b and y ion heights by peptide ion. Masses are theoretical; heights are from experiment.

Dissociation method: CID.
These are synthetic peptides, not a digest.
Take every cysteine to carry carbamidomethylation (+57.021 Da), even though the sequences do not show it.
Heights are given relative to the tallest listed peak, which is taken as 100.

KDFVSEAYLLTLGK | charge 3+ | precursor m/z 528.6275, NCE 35
204.134 22 y2
244.129 2 b2
266.179 6 y5^2
317.218 35 y3
322.721 20 y6^2
353.674 3 b6^2
389.193 27 b7^2
391.198 2 b3
404.252 27 y7^2
418.266 100 y4
439.771 18 y8^2
470.724 47 b8^2
490.266 23 b4
504.292 6 y9^2
547.808 4 y10^2
577.298 7 b5
583.808 76 b10^2
597.342 1 y11^2
634.332 33 b11^2
644.434 76 y6
670.877 6 y12^2
690.874 21 b12^2
706.341 35 b6
719.385 16 b13^2
728.390 3 y13^2
777.378 54 b7
807.497 40 y7
878.535 7 y8
940.441 33 b8
1053.525 12 b9

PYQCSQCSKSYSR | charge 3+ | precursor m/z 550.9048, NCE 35
175.119 1 y1
261.123 17 b2
262.151 4 y2
320.674 2 y5^2
364.190 3 y6^2
389.182 13 b3
425.214 4 y3
444.206 8 y7^2
508.235 5 y8^2
512.246 21 y4
631.766 60 y10^2
636.245 1 b5
640.341 4 y5
695.796 100 y11^2
727.373 6 y6
764.303 2 b6
777.327 73 y12^2
887.404 6 y7
1102.495 1 y9

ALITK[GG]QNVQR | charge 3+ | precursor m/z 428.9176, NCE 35
185.128 10 b2
298.213 3 b3
303.178 5 y2
322.677 2 y5^2
385.232 3 b6^2
399.260 3 b4
402.246 3 y3
443.746 4 y6^2
491.788 2 b8^2
494.270 19 y7^2
516.289 4 y4
550.812 100 y8^2
607.354 1 y9^2
644.347 1 y5